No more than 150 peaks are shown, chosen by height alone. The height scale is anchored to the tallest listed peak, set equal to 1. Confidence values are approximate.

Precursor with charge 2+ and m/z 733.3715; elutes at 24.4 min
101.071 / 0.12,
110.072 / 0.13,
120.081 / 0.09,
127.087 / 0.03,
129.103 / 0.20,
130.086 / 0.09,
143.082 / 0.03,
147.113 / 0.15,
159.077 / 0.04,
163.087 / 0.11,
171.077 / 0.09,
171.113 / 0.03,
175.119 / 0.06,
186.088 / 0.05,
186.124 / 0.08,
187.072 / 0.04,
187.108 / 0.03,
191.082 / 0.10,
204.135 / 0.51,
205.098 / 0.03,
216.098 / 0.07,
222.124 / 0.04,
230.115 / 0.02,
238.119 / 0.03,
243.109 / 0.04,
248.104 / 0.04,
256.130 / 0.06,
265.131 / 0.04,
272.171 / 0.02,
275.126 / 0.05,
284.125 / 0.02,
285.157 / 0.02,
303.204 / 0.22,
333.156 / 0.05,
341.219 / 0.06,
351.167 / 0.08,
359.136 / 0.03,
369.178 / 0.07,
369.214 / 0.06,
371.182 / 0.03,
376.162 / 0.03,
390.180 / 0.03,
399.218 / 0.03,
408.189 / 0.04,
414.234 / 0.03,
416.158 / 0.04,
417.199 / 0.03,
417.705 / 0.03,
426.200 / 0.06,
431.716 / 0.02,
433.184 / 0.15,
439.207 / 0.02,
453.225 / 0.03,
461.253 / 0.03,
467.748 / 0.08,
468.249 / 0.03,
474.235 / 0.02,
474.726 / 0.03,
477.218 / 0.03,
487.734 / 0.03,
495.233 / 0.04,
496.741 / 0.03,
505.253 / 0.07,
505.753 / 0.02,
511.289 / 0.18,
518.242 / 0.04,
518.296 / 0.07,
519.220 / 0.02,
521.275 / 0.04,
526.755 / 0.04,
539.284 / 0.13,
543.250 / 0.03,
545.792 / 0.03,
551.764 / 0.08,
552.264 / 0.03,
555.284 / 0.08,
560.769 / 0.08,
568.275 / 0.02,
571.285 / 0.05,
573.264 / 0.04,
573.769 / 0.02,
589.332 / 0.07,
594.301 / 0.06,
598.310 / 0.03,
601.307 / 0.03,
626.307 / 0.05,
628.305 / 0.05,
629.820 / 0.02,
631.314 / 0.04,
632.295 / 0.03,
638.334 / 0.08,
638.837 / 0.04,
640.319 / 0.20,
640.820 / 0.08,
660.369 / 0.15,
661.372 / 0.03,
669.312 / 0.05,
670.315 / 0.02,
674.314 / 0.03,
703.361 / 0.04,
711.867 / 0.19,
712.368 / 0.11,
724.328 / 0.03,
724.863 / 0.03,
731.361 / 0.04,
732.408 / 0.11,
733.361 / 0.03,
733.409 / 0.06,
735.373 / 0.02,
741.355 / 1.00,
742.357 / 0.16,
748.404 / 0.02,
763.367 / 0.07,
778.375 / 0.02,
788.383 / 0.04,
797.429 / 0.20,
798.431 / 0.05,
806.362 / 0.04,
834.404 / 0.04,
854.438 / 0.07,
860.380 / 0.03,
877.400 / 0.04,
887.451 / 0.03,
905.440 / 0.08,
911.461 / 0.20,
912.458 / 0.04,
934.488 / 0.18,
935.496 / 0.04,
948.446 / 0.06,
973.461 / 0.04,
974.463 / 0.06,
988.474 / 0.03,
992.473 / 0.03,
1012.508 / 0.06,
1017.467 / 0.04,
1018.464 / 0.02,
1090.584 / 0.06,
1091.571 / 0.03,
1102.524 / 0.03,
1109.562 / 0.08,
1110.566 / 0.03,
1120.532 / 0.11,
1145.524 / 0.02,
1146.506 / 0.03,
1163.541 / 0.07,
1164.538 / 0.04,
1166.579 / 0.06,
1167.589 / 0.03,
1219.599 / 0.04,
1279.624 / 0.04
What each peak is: immonium Q at 101.07; immonium H at 110.07; immonium F at 120.08; y1-H2O+ at 129.10; y1-NH3+ at 130.09; y1+ at 147.11; a1+ at 163.09; y2-H2O+ at 186.12; y2-NH3+ at 187.11; b1+ at 191.08; y2+ at 204.14; int(AAS) at 230.12; int(GQG) at 243.11; b2+ at 248.10; int(QGV) at 285.16; y3+ at 303.20; b3-NH3+ at 359.14; b3+ at 376.16; y8++ at 399.22; y4-NH3+ at 414.23; b4-NH3+ at 416.16; int(HHAA) at 417.20; b4+ at 433.18; b8++ at 439.21; y9++ at 467.75; y9++ isotope at 468.25; b9++ at 474.73; b10++ at 518.24; y5+ at 518.30; y11++ at 545.79; b11-H2O++ at 573.26; b11-H2O++ isotope at 573.77; y6+ at 589.33; y12-NH3++ at 601.31; y13-NH3++ at 629.82; y13++ at 638.33; y13++ isotope at 638.84; y7+ at 660.37; y7+ isotope at 661.37; b6+ at 669.31; b6+ isotope at 670.32; p-NH3++ at 724.86; y8+ at 797.43; y8+ isotope at 798.43; b8-NH3+ at 860.38; y9+ at 934.49; y9+ isotope at 935.50; b9+ at 948.45; b10-H2O+ at 1017.47; b10-H2O+ isotope at 1018.46; y11+ at 1090.58; b11-H2O+ at 1145.52; b11-NH3+ at 1146.51; b11+ at 1163.54; b11+ isotope at 1164.54
Candidates, best first:
  [Carbamyl]-FGQGVHHAASQVGK (confidence 99%)
Formula: C63H96N22O19
Explained intensity: 40%
Taxon: Homo sapiens
Precursor neutral mass: 1464.728 Da
Order not fixed by the main ion series: none

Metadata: The sample was prepared from Homo sapiens. Sample conditions: clinical group: histologically normal; time: adult; material: esophagus; extract: basic reversed-phase peptide fractionation; method: basic reversed-phase fractionation, LTQ Orbitrap Velos; fraction: 08. The protein sample was treated with trypsin for digestion. Ion dissociation was performed by HCD.